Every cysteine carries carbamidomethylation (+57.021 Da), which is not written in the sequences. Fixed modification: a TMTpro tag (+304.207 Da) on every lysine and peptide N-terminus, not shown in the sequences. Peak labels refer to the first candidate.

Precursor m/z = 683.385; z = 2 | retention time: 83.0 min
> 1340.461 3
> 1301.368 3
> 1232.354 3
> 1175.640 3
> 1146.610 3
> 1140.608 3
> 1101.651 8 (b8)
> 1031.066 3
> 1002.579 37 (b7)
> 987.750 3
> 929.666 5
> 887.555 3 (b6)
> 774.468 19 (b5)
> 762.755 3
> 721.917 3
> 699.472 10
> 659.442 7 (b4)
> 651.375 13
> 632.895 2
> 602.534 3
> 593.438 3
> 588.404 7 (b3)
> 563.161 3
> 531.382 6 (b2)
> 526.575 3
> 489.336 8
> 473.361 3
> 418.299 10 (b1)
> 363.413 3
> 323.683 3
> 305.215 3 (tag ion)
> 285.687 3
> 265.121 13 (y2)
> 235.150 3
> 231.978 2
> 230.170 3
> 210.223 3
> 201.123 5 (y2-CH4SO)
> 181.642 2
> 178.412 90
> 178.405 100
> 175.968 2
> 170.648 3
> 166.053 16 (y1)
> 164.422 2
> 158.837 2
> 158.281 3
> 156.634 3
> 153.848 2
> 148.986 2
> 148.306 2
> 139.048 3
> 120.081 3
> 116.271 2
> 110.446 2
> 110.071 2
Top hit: ILGADLDVVM[Oxidation], probability 0.99
Modifications: oxidation on M10 | Elemental formula: C54[13C]7H105N11[15N]2O19S | Monoisotopic mass: 1364.7546 Da | Protein match: NADPH--cytochrome P450 reductase (POR, P16435) | Position in protein: 337-346 | Protein's organism: Homo sapiens | Termini: one end was not made by the enzyme | Order taken from the database: none

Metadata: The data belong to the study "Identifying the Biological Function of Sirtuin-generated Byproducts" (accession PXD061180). Sample: Homo sapiens. The sample: strain: HCT116; material: cell lysate; extract: soluble fraction after 48-58 °C heat gradient; multiplexed treatments: water control, O-acetyl-ADP-ribose, ADP-ribose, nicotinamide, NAD, AMP (1 mM each). Protease for the digest: trypsin. Instrument = Orbitrap Fusion Lumos; fragmentation = HCD.